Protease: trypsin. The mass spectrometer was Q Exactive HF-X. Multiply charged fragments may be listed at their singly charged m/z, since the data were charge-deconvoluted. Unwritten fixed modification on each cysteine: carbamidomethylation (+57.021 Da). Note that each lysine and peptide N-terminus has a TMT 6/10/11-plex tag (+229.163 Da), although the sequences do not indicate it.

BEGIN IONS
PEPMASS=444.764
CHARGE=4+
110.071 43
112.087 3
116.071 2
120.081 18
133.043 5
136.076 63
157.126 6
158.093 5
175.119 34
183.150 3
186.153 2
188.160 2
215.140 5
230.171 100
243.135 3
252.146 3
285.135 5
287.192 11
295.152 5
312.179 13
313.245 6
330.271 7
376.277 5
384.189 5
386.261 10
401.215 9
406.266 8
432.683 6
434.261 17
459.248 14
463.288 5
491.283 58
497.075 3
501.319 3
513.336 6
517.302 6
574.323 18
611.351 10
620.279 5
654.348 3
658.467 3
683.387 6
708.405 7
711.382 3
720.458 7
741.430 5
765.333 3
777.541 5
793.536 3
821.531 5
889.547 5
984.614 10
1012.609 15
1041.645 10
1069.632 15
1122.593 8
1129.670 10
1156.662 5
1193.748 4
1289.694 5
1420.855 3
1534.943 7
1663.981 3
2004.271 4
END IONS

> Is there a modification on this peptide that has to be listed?
No, there is none to report.

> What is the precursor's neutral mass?
M = (m/z − 1.00728) × 4 = 1775.027 Da.

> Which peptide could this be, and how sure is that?
1. VGMGHKPPIPER, probability 0.99

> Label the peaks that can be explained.
- y1+, 175.119
- y3+, 401.215
- y5+, 611.351
- y6+, 708.405
- b2+, 386.261
- b3+, 517.302
- b4+, 574.323
- b5+, 711.382
- y1-NH3+, 158.093
- y3-NH3+, 384.189
- a5+, 683.387
- H immonium, 110.071
- R-NH3 immonium, 112.087
- tag ion, 230.171

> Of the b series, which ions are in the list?
b2, b3, b4 and b5.

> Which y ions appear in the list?
y1, y3, y5 and y6.